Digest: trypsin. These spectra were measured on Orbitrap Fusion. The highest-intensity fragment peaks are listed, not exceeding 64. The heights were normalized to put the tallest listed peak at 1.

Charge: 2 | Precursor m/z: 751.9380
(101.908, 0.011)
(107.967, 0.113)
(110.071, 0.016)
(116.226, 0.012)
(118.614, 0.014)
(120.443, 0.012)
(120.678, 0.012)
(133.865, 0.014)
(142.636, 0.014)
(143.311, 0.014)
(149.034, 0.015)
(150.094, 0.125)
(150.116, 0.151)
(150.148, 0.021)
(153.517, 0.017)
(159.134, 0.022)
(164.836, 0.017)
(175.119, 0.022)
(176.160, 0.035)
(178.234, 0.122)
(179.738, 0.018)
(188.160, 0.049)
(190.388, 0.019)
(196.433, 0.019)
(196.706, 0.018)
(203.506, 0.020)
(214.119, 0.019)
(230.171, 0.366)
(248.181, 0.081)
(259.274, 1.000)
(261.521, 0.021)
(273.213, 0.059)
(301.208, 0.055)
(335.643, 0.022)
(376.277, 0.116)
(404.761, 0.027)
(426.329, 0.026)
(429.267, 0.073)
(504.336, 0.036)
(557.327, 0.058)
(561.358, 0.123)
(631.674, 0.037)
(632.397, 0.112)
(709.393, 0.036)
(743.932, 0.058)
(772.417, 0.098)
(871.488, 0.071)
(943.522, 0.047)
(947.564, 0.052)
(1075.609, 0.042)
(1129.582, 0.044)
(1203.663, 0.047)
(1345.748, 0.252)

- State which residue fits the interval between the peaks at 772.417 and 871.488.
  The gap equals 99.071 and corresponds to valine (V), which has a residue mass of 99.068.

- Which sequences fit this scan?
  [TMT6plex]-AQQTNVAGQK[TMT6plex] (99%)

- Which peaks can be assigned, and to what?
  376.277 = y1, 504.336 = y2, 561.358 = y3, 632.397 = y4, 301.208 = b1, 429.267 = b2, 557.327 = b3, 772.417 = b5, 871.488 = b6, 273.213 = a1, 230.171 = cleaved tag